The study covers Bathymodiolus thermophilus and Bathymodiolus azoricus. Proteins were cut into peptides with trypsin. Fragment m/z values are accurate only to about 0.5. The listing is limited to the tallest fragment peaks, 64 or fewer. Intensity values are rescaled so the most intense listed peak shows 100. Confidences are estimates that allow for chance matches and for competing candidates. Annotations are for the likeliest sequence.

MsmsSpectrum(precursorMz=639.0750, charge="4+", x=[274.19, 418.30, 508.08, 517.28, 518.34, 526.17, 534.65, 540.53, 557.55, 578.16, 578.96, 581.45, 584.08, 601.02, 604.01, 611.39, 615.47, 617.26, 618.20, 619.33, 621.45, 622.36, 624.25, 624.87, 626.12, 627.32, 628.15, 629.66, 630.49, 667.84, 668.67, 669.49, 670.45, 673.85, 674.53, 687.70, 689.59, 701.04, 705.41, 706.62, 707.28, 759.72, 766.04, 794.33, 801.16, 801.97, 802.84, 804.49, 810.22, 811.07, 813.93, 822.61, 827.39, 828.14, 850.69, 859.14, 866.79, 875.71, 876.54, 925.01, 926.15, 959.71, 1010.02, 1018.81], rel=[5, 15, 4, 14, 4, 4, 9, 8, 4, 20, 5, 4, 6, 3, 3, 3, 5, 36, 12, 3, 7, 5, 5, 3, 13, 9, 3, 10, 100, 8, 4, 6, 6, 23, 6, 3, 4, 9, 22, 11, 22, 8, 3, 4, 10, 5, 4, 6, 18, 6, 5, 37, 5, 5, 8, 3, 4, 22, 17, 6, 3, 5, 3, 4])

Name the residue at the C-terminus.
The residue is arginine (R).

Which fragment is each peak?
418.30,y3 +QDR
517.28,y4 +V
705.41,y6 +ST
804.49,y7 +V
759.72,b14²⁺
810.22,b15²⁺ +T
540.53,b15³⁺
875.71,b16²⁺ +M
617.26,b17³⁺ +V
801.16,b15-H2O²⁺ or b7
518.34,y4 M+1

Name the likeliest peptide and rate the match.
KIEEMGIGRPSTFATMVSTVQDR [very strong]

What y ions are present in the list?
y3, y4, y6 and y7.